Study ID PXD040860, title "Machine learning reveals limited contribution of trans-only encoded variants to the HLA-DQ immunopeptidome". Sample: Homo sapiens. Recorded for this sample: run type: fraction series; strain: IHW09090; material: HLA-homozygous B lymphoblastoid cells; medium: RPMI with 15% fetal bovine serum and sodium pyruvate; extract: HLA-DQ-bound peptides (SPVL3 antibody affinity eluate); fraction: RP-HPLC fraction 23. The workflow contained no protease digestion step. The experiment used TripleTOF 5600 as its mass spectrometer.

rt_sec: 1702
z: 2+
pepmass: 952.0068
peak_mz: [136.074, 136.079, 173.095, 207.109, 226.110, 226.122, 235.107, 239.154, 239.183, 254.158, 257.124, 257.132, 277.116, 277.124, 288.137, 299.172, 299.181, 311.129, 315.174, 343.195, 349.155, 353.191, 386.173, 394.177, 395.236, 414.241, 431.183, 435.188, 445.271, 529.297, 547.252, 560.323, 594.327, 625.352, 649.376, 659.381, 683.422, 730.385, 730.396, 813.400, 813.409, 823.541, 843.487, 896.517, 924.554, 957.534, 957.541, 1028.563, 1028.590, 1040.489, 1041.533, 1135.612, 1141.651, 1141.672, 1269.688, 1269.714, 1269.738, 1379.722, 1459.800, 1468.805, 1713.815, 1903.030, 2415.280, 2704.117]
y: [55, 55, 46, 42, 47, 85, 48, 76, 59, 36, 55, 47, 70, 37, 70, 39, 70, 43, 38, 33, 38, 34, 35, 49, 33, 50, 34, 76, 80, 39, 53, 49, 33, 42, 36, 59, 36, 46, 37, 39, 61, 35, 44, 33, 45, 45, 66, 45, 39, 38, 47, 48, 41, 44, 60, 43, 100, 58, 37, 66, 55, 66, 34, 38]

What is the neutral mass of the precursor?
Computed: 1901.999 Da. Method: (m/z − 1.00728) × 2.

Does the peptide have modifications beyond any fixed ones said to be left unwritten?
Negative.

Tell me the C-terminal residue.
L/I = leucine or isoleucine.

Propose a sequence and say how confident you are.
ASFEAQGALANIAVDKANL [high]

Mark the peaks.
y4 (445.271), b4 (435.188), b3-H2O (288.137), y15 (1468.805), y6 (659.381), y10 (1028.563), y9 (957.534), y8 (843.487), y13 (1269.714), y11 (1141.651), y3-H2O (299.172), y7 (730.396)